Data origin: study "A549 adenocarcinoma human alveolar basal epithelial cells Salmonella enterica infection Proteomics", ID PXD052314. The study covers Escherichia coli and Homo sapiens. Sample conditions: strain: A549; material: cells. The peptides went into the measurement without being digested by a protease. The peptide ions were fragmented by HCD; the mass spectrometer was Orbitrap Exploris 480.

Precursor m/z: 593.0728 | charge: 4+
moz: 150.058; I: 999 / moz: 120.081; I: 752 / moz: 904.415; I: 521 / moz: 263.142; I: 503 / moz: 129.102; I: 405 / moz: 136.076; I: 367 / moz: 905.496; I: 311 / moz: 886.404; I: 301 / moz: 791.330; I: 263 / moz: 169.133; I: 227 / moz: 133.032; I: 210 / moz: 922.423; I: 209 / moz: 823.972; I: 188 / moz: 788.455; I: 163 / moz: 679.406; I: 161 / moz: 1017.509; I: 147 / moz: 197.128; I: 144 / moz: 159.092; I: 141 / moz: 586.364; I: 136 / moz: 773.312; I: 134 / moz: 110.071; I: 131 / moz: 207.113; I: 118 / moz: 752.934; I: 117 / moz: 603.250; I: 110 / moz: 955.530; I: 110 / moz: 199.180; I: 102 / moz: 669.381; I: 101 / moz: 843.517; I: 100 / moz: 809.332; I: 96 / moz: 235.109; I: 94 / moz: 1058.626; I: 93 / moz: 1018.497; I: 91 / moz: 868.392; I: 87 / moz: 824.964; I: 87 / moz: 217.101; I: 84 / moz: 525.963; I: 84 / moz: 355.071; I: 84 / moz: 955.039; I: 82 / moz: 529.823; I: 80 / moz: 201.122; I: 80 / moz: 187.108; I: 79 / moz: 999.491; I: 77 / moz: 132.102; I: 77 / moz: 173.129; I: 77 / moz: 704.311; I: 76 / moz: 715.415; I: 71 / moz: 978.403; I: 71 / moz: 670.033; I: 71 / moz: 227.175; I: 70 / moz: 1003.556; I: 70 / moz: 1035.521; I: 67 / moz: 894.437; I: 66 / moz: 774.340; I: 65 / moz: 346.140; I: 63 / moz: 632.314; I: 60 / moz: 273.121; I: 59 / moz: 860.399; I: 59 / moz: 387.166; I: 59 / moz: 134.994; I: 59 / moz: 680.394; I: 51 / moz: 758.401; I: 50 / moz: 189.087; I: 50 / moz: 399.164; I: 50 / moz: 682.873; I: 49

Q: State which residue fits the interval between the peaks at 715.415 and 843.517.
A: The match is lysine (K): gap 128.102, residue mass 128.095.

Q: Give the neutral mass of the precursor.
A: 2368.262 Da, where the mass equals 4 times (m/z − 1.00728).

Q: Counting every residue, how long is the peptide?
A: The peptide is 20 residues long.

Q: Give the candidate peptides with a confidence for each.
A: FSEPVYAAFWLSKKENAIRI, 99%

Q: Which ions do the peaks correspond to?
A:
120.081: imm(F)
132.102: y1
136.076: imm(Y)
159.092: imm(W)
207.113: a2
217.101: b2-18
235.109: b2
346.140: b3-18
525.963: y13^3
529.823: y9^2
586.364: y5
669.381: y17^3
679.406: y11^2
715.415: y6
752.934: y12^2
788.455: y13^2
823.972: y14^2
843.517: y7
905.496: y15^2
955.039: y16^2
1003.556: y17^2
1058.626: y9

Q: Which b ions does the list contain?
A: b2.

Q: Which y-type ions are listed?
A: y1, y5, y6, y7, y9, y11, y12, y13, y14, y15, y16 and y17.

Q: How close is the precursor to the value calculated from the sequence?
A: The theoretical value, m/z 593.0718, yields a relative error of +1.7 ppm.

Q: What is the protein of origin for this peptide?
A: Tripartite motif-containing protein 16-like protein (TRIM16L, Q309B1, Homo sapiens), residues 310 to 329; it is shared, with other genes numbering 1.